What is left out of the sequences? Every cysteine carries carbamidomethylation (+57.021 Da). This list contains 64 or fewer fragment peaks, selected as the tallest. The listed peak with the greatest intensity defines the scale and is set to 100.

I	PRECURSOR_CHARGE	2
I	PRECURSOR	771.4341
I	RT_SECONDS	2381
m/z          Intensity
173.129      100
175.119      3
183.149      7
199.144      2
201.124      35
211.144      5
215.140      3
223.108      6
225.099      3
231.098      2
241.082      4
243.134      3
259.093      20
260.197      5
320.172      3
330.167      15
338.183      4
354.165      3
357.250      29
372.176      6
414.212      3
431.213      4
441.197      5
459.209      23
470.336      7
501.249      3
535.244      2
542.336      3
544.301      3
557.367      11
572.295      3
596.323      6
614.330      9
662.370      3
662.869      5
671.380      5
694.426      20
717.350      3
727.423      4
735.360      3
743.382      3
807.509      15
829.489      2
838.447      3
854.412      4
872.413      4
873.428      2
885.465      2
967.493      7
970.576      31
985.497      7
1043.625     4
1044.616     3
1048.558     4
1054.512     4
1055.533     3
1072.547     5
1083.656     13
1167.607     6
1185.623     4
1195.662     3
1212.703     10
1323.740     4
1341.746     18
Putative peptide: SIEEIYLHSLPIK
Match probability: 99%
Modified residues: none
Precursor error: +2.3 ppm
Intensity explained: 88%
Bonds covered: 10 of 12
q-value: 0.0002
Neutral mass: 1540.854 Da
Peptide ends: one end was not made by the enzyme
Residues whose order the peaks leave open: S1-I2, I12-K13
Peak labels: a2 at 173.129, internal-LP-CO at 183.149, b2 at 201.124, internal-LP at 211.144, internal-IE-CO at 215.140, internal-HS at 225.099, internal-EE-CO at 231.098, internal-EE-H2O at 241.082, internal-IE at 243.134, internal-EE at 259.093, y2 at 260.197, internal-LHS-H2O at 320.172, b3 at 330.167, internal-LHS at 338.183, internal-IEE-H2O at 354.165, y3 at 357.250, internal-IEE at 372.176, internal-YLH at 414.212, a4 at 431.213, b4-H2O at 441.197, b4 at 459.209, y4 at 470.336, internal-YLHS at 501.249, internal-EEIY at 535.244, y9^2+ at 542.336, a5 at 544.301, y5 at 557.367, b5 at 572.295, y11-H2O^2+ at 662.370, y11-NH3^2+ at 662.869, y11^2+ at 671.380, y6 at 694.426, b6-H2O at 717.350, b6 at 735.360, y7 at 807.509, b8-H2O at 967.493, y8 at 970.576, b8 at 985.497, b9-H2O at 1054.512, b9 at 1072.547, y9 at 1083.656, b10-H2O at 1167.607, b10 at 1185.623, y10-NH3 at 1195.662, y10 at 1212.703, y11-H2O at 1323.740, y11 at 1341.746

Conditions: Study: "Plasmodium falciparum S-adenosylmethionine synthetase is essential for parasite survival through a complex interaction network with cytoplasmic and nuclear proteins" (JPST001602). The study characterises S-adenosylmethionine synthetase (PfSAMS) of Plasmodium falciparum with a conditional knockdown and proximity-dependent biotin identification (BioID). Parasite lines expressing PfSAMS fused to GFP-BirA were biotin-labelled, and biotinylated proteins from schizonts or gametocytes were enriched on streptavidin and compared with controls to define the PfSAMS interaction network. Conditions of this sample: organism: Plasmodium falciparum; strain: NF54; extract: streptavidin pull-down of biotinylated proteins; method: nanoLC-MS/MS Orbitrap Exploris 480 DDA positive mode. Peptides were produced with trypsin as the protease. The spectra were recorded with HCD fragmentation.